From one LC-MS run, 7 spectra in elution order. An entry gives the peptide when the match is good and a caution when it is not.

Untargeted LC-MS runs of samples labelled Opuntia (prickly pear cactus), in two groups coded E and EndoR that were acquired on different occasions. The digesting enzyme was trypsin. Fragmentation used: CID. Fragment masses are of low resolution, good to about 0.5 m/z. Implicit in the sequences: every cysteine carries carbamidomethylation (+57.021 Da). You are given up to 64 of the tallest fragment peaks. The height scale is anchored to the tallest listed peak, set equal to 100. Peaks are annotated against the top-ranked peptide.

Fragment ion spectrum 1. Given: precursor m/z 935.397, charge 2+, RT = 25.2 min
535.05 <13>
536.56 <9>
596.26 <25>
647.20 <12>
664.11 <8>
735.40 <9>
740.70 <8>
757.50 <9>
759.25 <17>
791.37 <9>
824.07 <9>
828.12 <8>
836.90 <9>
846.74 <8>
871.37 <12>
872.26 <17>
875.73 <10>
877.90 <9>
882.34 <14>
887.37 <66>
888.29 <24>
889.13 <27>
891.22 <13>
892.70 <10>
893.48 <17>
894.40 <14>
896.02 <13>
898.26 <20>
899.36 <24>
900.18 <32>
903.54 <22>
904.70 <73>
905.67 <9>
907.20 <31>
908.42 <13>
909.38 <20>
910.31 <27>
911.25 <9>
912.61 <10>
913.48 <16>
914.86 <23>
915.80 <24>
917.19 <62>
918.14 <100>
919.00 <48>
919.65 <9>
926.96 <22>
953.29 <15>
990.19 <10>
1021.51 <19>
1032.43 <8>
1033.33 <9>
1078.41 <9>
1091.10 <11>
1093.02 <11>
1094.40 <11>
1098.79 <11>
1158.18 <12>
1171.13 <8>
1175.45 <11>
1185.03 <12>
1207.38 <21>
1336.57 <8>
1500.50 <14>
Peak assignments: 535.05 b4, 596.26 y6, 647.20 b5-NH3, 664.11 b5, 759.25 y7, 871.37 y16++ or y8-NH3, 1032.43 y10, 1094.40 b10-NH3
Possible identities:
* KNEYESSGSEYGSGYGR (prob. 90%)
Mods: none; Explained intensity: 9%; Cleavages seen: 5 of 16; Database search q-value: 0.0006; Neutral mass: 1868.779 Da

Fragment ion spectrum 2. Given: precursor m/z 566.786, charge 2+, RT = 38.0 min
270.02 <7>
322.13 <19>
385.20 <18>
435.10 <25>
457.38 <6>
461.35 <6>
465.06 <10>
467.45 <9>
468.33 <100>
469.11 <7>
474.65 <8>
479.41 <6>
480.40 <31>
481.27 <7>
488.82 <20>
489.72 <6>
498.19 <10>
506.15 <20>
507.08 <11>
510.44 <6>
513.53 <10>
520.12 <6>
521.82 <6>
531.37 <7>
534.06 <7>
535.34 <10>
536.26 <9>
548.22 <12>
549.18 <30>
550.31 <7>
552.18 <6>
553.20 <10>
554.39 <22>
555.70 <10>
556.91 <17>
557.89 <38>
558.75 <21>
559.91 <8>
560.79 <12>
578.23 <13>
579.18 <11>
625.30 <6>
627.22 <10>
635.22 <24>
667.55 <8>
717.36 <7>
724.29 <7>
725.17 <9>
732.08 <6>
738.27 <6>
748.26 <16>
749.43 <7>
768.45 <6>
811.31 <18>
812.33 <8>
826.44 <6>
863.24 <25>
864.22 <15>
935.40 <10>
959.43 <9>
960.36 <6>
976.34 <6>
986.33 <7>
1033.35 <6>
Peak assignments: 270.02 b3, 385.20 b4, 435.10 y4, 488.82 y9++, 498.19 b5, 506.15 y5, 557.89 p-H2O++, 627.22 b6, 635.22 y6, 748.26 y7, 749.43 y7 isotope, 826.44 b9, 863.24 y8, 864.22 y8 isotope, 976.34 y9, 986.33 b10, 1033.35 y10
Possible identities:
* VGIDLEAGACK (prob. 99%)
Mods: only the fixed ones; Explained intensity: 31%; Cleavages seen: 9 of 10; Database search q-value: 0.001; Neutral mass: 1131.557 Da

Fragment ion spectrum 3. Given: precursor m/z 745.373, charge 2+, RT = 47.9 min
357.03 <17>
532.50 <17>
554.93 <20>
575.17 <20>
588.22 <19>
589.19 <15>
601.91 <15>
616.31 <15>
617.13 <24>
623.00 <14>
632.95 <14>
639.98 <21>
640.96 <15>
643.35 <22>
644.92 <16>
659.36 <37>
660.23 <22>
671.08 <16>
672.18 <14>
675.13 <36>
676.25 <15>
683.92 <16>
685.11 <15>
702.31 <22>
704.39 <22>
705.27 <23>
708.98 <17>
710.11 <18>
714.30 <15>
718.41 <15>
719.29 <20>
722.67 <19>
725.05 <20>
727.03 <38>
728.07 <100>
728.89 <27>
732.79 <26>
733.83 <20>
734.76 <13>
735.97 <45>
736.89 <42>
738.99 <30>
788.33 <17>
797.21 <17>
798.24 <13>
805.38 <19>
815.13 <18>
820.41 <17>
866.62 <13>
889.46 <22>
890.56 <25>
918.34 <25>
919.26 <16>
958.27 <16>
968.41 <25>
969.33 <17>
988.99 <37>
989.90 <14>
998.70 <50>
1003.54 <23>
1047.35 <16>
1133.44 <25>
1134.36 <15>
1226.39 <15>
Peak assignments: 357.03 b3, 588.22 y5, 675.13 y6, 676.25 y6 isotope, 702.31 b6, 735.97 p-H2O++, 788.33 y7, 797.21 b7-H2O, 815.13 b7, 889.46 y8, 1133.44 y10, 1134.36 y10 isotope, 1226.39 b11-H2O
Possible identities:
* NLEDETLSDNIVK (prob. 90%)
Mods: none; Explained intensity: 20%; Cleavages seen: 5 of 12; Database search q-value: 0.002; Neutral mass: 1488.731 Da

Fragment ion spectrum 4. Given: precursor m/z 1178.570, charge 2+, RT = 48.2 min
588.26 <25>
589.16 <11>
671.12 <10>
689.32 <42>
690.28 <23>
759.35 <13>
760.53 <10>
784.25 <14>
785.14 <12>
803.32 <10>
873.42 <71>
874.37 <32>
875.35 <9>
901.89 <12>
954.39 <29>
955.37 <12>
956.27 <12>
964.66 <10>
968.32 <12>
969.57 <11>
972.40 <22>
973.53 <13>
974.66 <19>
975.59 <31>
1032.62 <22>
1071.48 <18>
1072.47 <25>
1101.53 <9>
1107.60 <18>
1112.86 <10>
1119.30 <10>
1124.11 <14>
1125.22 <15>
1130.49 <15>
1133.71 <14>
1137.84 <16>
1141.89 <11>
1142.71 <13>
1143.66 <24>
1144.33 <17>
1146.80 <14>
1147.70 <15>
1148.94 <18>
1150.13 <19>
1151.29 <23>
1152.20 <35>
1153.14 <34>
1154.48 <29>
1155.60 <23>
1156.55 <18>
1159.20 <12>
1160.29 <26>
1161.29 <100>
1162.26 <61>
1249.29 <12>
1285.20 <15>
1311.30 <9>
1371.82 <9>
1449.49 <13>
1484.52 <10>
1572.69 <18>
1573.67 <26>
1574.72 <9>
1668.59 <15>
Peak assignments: 588.26 y5, 589.16 y5 isotope, 689.32 y6, 690.28 y6 isotope, 784.25 b6, 873.42 y8, 874.37 y8 isotope, 968.32 b8-NH3, 972.40 y9, 973.53 y9 isotope, 1032.62 y19++, 1071.48 y10, 1072.47 b9, 1371.82 y13, 1572.69 y15
Possible identities:
* YEDNFDSNSNVVVAITPTDKK (prob. 99%)
Mods: none; Explained intensity: 28%; Cleavages seen: 9 of 20; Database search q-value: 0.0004; Neutral mass: 2355.125 Da

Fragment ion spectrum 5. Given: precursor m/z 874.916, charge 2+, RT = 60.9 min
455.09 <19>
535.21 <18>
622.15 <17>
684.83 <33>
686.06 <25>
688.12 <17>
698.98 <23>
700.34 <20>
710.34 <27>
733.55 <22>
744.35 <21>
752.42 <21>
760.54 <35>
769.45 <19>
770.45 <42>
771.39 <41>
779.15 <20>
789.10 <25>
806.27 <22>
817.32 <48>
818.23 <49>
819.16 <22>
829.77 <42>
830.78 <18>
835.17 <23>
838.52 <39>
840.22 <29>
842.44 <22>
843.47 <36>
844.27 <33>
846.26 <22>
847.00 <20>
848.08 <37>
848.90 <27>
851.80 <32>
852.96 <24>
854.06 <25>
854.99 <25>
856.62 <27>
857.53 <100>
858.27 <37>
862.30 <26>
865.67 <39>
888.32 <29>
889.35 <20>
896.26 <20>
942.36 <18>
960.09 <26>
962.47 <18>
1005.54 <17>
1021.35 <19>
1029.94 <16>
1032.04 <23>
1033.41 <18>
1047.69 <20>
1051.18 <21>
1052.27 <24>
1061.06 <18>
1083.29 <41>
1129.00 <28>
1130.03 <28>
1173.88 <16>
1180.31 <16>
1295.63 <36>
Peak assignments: 688.12 y6, 769.45 y13++, 817.32 y7, 818.23 y14++, 865.67 p-H2O++, 888.32 y8, 889.35 y8 isotope, 1033.41 y9-H2O or a10, 1180.31 y10, 1295.63 y11
Possible identities:
* GGPELDEYAEAEELVK (prob. 99%)
Mods: none; Explained intensity: 17%; Cleavages seen: 7 of 15; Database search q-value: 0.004; Neutral mass: 1747.817 Da

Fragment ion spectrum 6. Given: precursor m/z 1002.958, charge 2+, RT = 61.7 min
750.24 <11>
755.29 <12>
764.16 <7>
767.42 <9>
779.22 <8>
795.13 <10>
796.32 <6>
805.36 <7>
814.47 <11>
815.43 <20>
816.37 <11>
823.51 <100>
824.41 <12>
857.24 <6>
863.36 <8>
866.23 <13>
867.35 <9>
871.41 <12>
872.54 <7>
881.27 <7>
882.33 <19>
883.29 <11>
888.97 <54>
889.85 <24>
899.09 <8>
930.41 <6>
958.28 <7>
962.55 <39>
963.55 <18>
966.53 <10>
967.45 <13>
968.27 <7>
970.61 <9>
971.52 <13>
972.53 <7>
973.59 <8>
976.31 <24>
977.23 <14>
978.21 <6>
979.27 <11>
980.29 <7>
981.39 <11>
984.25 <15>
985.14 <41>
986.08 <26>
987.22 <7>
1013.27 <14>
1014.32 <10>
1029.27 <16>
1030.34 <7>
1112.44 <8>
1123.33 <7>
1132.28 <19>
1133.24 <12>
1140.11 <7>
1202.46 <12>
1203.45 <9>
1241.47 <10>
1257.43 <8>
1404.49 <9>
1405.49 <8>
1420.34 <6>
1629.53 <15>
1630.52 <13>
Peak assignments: 795.13 y7, 796.32 y7 isotope, 823.51 y15++, 882.33 y8, 883.29 y8 isotope, 888.97 y16++, 958.28 b9-H2O, 976.31 b9, 977.23 b9 isotope, 1029.27 y9, 1030.34 y9 isotope, 1123.33 b10, 1257.43 y11
Possible identities:
* VEMPGAYEVFSSEM[+15.9949]TVGR (prob. 75%)
* VEM[+15.9949]PGAYEVFSSEMTVGR (prob. 10%)
These differ only in where the modification sits.
Neutral mass: 2003.901 Da

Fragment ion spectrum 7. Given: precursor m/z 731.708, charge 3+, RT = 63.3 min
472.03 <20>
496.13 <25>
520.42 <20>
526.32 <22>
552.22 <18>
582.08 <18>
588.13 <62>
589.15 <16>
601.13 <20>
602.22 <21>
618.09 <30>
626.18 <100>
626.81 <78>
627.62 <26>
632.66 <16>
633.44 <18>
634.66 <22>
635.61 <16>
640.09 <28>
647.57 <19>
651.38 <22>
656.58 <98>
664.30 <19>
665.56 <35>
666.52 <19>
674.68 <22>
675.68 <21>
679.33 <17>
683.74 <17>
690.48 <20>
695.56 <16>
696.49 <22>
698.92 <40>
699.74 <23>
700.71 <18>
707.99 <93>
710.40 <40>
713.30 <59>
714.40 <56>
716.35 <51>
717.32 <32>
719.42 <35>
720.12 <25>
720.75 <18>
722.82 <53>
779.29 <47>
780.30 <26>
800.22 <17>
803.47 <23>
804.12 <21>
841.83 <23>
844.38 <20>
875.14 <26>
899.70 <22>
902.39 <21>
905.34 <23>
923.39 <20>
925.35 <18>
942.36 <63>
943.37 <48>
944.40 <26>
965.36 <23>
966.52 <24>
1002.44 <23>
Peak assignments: 520.42 b10++, 588.13 y5, 589.15 y5 isotope, 626.18 y10++, 707.99 y11++, 716.35 y6, 779.29 b8, 780.30 b8 isotope, 803.47 b14++, 844.38 y7, 942.36 b9, 943.37 b9 isotope
Possible identities:
* QIGVNGPIYPYFQQGQLDR (prob. 90%)
Mods: none; Explained intensity: 29%; Cleavages seen: 6 of 18; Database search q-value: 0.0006; Neutral mass: 2192.102 Da